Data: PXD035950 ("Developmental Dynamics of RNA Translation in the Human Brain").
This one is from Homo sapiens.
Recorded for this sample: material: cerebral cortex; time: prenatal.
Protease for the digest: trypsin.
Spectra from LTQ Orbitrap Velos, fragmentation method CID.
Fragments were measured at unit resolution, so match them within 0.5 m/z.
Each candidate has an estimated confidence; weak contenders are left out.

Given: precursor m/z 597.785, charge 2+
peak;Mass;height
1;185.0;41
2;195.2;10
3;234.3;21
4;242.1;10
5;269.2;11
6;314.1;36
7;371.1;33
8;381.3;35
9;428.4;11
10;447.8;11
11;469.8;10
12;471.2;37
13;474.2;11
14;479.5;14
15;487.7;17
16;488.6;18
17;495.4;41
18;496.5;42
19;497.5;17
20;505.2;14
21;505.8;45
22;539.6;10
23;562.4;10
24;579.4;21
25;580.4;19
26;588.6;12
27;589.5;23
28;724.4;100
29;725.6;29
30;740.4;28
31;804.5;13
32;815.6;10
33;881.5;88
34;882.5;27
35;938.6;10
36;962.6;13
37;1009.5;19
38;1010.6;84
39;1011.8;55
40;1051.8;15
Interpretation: ALQ(+0.98)GSLENM(+15.99)SK
Match probability: 0.95
PTMs: deamidation on Q3 and oxidation on M9
Matched intensity: 43%
Bond coverage: 7 of 10
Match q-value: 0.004
Protein match: C-type lectin domain family 4 member K (CD207, Q9UJ71)
Protein positions: 173-183
Protein's organism: Homo sapiens
Observed mass: 1193.555 Da
Identified fragments: y2 +SK 234.3 | y3 +M(+15.99) 381.3 | y4 +N 495.4 | y8 881.5 | y9 +Q(+0.98) 1010.6 | y9^2 505.8 | y10^2 +L 562.4 | b2 +AL 185.0 | b3 +Q(+0.98) 314.1 | b4 +G 371.1 | y8 13C 882.5